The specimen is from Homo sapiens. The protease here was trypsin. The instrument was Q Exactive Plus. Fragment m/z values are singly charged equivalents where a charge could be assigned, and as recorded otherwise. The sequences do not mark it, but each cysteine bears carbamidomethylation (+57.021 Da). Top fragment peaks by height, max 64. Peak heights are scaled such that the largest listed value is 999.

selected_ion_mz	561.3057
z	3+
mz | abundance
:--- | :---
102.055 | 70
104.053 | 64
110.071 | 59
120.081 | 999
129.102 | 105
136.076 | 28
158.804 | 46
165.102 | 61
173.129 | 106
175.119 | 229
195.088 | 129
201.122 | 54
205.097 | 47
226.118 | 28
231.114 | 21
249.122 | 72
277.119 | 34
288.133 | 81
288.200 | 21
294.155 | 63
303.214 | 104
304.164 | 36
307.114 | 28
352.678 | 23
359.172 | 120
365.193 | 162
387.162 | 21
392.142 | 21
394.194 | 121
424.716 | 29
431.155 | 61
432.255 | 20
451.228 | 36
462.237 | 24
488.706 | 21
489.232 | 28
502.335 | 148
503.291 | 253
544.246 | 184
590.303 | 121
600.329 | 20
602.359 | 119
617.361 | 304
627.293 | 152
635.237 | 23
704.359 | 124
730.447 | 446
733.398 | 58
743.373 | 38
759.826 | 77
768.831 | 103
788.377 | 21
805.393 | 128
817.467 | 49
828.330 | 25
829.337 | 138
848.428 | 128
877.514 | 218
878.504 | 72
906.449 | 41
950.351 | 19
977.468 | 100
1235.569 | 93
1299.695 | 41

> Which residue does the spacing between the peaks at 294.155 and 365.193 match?
The interval measures 71.038 and matches alanine (A), residue mass 71.037.

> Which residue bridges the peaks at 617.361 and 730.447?
For a gap of 113.086, the match is leucine or isoleucine (L/I), with residue mass 113.084.

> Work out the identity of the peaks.
120.081 [Imm-F], 730.447 [y6], 617.361 [y5], 175.119 [y1], 877.514 [y7], 365.193 [b4], 502.335 [y4], 195.088 [b2], 805.393 [b8], 590.303 [b6], 394.194 [b8-H2O^2], 249.122 [internal TF], 294.155 [b3], 110.071 [Imm-H], 1299.695 [y11-H2O], 226.118 [internal PQ], 352.678 [b7^2], 788.377 [b8-NH3], 231.114 [internal TF-H2O], 288.200 [y2], 600.329 [y5-NH3]

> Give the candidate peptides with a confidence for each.
GHVAPQNTFLDTIIR [confident, 99%]